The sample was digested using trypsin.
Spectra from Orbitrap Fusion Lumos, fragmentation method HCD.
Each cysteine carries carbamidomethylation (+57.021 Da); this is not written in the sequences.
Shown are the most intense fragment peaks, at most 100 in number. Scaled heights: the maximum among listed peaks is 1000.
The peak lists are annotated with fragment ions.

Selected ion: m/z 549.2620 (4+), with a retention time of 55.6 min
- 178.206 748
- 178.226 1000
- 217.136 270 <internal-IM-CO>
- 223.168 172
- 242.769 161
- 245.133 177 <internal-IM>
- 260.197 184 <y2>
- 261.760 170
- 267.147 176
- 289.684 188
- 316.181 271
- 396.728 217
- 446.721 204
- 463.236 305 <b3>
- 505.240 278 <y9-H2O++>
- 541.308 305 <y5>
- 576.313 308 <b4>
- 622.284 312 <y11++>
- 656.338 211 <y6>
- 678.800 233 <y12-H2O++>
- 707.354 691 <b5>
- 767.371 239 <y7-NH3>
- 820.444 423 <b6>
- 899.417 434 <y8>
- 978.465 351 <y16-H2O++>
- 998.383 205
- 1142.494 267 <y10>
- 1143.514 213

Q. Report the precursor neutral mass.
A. By the relation M = (m/z − 1.00728) × 4, M is 2193.019 Da.

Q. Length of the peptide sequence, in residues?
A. Residue count: 18.

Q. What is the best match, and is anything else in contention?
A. YGK[GG]IMIMTDQDQDGSHIK, firm

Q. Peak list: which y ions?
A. y2, y5, y6, y8, y10 and y11.

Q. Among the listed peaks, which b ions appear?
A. b3, b4, b5 and b6.

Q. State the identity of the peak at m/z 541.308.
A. m/z 541.308 is assigned as y5, that is, the last 5 residues (GSHIK), charge 1+.

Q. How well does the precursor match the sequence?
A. From the calculated m/z, 549.2621, an error of -0.2 ppm follows.